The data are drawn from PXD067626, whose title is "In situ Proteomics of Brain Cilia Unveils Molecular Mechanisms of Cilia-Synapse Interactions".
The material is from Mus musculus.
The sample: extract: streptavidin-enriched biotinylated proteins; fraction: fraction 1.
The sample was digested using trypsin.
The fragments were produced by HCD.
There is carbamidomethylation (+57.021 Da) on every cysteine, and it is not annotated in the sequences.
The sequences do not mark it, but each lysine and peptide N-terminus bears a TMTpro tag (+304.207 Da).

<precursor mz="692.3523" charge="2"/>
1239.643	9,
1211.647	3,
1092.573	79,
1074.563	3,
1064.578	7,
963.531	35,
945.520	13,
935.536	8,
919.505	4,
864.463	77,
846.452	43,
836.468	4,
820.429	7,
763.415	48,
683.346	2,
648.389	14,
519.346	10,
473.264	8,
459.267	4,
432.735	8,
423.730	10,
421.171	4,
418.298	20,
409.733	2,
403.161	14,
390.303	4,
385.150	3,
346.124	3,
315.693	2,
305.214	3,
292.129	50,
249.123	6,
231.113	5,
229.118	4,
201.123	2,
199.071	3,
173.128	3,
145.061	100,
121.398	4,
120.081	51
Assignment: ITEDTVEFGS[Dehydrated], 90%
Elemental formula: C55[13C]7H95N11[15N]2O22; Monoisotopic mass: 1382.6890 Da; Precursor error: +0.7 ppm; Explained intensity: 90%; Cleavages seen: 8 of 9; Observed mass: 1382.690 Da
Peak labels:
1239.643	9 b8,
1211.647	3 a8,
1092.573	79 b7,
1074.563	3 b7-H2O,
1064.578	7 a7,
963.531	35 b6,
945.520	13 b6-H2O,
935.536	8 a6,
919.505	4 unassigned,
864.463	77 b5,
846.452	43 b5-H2O,
836.468	4 a5,
820.429	7 unassigned,
763.415	48 b4,
683.346	2 parent-H2O++,
648.389	14 b3,
519.346	10 b2,
473.264	8 unassigned,
459.267	4 unassigned,
432.735	8 unassigned,
423.730	10 unassigned,
421.171	4 y4,
418.298	20 b1,
409.733	2 unassigned,
403.161	14 y4-H2O,
390.303	4 a1,
385.150	3 unassigned,
346.124	3 internal-TED,
315.693	2 unassigned,
305.214	3 cleaved tag,
292.129	50 y3,
249.123	6 unassigned,
231.113	5 unassigned,
229.118	4 internal-VE,
201.123	2 internal-TV,
199.071	3 unassigned,
173.128	3 internal-TV-CO,
145.061	100 y2,
121.398	4 unassigned,
120.081	51 immonium F